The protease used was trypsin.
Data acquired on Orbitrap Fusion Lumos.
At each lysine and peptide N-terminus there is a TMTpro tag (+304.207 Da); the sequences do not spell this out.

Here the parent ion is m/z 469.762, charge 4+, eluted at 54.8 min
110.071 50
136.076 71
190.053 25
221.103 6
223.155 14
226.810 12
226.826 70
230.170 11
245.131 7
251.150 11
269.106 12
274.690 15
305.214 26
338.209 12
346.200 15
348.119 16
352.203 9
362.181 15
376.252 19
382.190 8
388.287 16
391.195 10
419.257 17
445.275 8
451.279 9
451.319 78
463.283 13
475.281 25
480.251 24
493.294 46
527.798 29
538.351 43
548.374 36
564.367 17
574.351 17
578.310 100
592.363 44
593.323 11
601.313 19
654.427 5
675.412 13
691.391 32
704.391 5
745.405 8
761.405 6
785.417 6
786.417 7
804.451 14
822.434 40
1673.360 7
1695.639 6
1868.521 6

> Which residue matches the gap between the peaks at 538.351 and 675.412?
The step is 137.061; histidine (H) has residue mass 137.059 and matches it.

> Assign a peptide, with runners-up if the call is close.
ASDLMHLEHSK
Confidence: almost certain, 99%

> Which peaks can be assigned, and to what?
578.310 -> b3+, 451.319 -> y1+, 110.071 -> imm(H), 538.351 -> y2+, 822.434 -> b5+, 691.391 -> b4+, 527.798 -> y6++, 305.214 -> cleaved tag, 480.251 -> b6++, 376.252 -> b1+, 601.313 -> b8++, 223.155 -> internal HL-CO, 804.451 -> y4+, 463.283 -> b2+, 675.412 -> y3+, 269.106 -> internal MH, 338.209 -> y3++, 251.150 -> internal HL, 593.323 -> y7++, 352.203 -> y6+++, 382.190 -> internal LMH, 445.275 -> b2-H2O+, 245.131 -> internal LM

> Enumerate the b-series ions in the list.
b1, b2, b3, b4, b5, b6 and b8.

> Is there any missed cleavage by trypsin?
No site was missed.

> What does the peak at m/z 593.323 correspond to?
For m/z 593.323, the assignment is y7++: the last 7 residues (MHLEHSK), charge 2+.